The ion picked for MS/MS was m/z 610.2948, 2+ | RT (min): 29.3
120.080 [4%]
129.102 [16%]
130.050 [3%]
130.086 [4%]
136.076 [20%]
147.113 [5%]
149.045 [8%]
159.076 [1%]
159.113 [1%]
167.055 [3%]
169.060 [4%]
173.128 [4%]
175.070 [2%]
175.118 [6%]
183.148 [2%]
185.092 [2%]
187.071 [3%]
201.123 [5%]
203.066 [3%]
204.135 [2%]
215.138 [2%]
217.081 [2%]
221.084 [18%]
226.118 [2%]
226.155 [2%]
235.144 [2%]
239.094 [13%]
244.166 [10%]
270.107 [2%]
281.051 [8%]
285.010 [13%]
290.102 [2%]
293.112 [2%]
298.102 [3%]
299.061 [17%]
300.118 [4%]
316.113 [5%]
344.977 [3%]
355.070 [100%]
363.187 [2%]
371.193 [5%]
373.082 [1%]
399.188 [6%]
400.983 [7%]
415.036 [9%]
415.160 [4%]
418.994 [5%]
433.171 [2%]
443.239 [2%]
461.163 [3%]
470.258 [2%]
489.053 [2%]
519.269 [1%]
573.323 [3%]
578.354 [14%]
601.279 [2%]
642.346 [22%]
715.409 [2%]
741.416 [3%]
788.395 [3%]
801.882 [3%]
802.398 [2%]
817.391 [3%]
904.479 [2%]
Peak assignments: 147.113 (y1 +K); 244.166 (y2 +P); 642.346 (y6); 741.416 (y7 +V); 904.479 (y8 +Y); 187.071 (b2 +EG); 316.113 (b3 +E); 129.102 (y1-H2O); 130.086 (y1-NH3); 226.155 (y2-H2O); 169.060 (b2-H2O); 298.102 (b3-H2O); 461.163 (b4-H2O); 159.076 (a2); 300.118 (internal PSD); 399.188 (internal VPSD); 136.076 (imm(Y))
Proposed peptide: EGEYVPSDVPK (almost certain)
Elemental formula: C54H82N12O20
Calculated mass: 1218.5768 Da
Intensity explained: 27%
Backbone bonds with an ion: 6 of 10
Source protein: Peroxisomal acyl-coenzyme A oxidase 1 (ACX1, O65202)
Location: 264-274
Organism: Arabidopsis thaliana
Measured neutral mass: 1218.575 Da
Residues whose order the peaks leave open: E1-G2, P6-V9

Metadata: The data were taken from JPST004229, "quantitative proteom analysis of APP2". The sample was sourced from Arabidopsis thaliana. Proteins were proteolysed with trypsin. Measured on Orbitrap Exploris 480 (HCD).